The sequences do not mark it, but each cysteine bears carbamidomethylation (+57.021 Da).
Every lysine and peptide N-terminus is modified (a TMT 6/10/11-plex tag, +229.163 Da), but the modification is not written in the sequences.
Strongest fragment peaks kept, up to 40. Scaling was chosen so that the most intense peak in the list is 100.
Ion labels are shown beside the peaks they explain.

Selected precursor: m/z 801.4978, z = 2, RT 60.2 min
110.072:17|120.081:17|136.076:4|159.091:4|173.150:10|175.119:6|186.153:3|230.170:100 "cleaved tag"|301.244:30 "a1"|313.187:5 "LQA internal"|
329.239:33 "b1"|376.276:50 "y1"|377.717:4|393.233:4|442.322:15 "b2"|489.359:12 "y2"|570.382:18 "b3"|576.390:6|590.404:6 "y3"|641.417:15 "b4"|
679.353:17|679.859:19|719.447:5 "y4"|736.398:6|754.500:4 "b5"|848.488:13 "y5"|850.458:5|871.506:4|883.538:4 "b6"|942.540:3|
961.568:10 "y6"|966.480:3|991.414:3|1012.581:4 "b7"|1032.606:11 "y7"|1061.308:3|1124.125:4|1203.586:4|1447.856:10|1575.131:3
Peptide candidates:
- VLQAIEETLK [0.99]
Modifications: only the fixed ones; Elemental formula: C67[13C]8H130N14[15N]2O21; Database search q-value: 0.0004; Protein match: 5-aminolevulinate synthase, erythroid-specific, mitochondrial (Alas2, Q63147); Protein positions: 208-217; Organism: Rattus norvegicus; Residues whose order the peaks leave open: none

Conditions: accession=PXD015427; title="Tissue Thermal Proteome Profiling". The biological source of the sample is Rattus norvegicus. The peptides come from proteins digested with trypsin. The instrument in this experiment was Q Exactive; ions were fragmented by HCD.